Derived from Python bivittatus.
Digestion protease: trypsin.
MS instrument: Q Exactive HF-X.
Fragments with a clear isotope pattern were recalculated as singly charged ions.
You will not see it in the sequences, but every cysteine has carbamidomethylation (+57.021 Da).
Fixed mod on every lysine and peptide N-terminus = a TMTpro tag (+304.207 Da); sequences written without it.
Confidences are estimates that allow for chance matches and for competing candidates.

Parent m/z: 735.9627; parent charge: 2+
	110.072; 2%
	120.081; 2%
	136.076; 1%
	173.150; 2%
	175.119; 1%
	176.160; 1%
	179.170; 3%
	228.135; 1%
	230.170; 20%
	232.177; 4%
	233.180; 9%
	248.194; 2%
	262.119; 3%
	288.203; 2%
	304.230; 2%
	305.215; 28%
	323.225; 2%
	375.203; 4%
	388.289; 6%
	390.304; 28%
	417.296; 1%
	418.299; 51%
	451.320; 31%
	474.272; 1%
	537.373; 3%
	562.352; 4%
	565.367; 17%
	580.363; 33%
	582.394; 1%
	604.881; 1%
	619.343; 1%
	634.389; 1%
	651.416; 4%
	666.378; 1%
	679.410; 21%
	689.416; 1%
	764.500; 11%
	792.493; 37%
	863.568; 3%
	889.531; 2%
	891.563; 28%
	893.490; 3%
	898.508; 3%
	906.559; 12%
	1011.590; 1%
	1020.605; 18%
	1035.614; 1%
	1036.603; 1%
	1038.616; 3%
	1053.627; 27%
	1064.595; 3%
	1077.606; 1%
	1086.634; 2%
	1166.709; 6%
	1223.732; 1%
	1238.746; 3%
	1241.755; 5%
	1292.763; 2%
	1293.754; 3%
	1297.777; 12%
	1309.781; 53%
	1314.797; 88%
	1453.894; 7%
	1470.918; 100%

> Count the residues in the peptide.
Peptide length = 7 residues.

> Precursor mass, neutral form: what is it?
1469.911 Da, which is the difference m/z − 1.00728 multiplied by 2.

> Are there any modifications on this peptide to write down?
The answer is no.

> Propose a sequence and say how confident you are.
IFNLVEK (99%)

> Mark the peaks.
120.081 = imm F, 228.135 = NL internal, 262.119 = FN internal, 305.215 = whole tag, 375.203 = FNL internal, 390.304 = a1, 418.299 = b1, 451.320 = y1, 474.272 = FNLV internal, 537.373 = a2, 562.352 = y2-18, 565.367 = b2, 580.363 = y2, 651.416 = a3, 679.410 = b3, 764.500 = a4, 792.493 = b4, 863.568 = a5, 889.531 = y5-17, 891.563 = b5, 906.559 = y5, 1020.605 = b6, 1035.614 = y6-18, 1036.603 = y6-17, 1053.627 = y6, 1470.918 = precursor

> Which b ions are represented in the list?
b1, b2, b3, b4, b5 and b6.

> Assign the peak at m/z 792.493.
Ion b4 is the peak at m/z 792.493: the first 4 residues (IFNL), charge 1+.

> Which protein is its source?
Leucyl-cystinyl aminopeptidase (LNPEP, A0A9F2QXR8), residues 775 to 781.